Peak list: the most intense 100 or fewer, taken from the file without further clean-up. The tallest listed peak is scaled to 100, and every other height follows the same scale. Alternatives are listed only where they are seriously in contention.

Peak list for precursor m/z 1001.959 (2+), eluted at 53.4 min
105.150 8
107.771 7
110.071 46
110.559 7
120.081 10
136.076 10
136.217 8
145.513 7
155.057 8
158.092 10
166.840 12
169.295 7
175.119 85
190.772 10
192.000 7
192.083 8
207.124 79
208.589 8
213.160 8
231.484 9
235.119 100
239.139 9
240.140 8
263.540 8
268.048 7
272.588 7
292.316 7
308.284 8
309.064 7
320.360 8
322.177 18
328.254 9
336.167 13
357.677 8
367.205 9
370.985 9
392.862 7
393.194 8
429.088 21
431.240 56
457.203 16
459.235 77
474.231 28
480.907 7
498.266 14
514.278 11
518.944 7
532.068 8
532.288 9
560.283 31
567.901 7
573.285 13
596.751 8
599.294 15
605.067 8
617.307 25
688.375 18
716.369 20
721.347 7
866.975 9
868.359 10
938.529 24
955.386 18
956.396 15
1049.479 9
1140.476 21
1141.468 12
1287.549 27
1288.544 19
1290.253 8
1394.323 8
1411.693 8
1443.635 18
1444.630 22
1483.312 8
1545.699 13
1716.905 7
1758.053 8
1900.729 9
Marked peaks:
110.071 → imm H
120.081 → imm F
158.092 → y1-NH3
175.119 → y1
322.177 → b3
336.167 → internal PHT
431.240 → a4
457.203 → y4-NH3
459.235 → b4
474.231 → y4
532.288 → a5
560.283 → b5
599.294 → b6-H2O
617.307 → b6
688.375 → a7
716.369 → b7
868.359 → y7
955.386 → y8
956.396 → y8 isotope
1140.476 → y10
1287.549 → y11
1288.544 → y11 isotope
1443.635 → y13
1444.630 → y13 isotope
Putative peptide: [Gln->pyro-Glu]-QLPHTGVFGQSFSC[Carbamidomethyl]PSDR
Confidence: 99%
Molecular formula: C87H127N25O28S; Monoisotopic mass: 2001.9003 Da; From protein: Macrosialin (CD68, P34810); Protein positions: 301-318; Protein's organism: Homo sapiens; Neutral mass: 2001.903 Da; Order taken from the database: Q1-P3, G9-Q10, F12-C14, P15-D17

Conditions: The sample was taken from Homo sapiens. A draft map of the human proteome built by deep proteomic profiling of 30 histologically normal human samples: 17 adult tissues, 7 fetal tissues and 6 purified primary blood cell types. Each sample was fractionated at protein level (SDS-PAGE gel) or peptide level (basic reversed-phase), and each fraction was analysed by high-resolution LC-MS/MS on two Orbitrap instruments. Sample details: clinical group: histologically normal; time: adult; material: monocytes; extract: SDS-PAGE gel protein fractionation; method: gel fractionation, LTQ Orbitrap Velos; fraction: 03. The spectra were recorded with HCD fragmentation.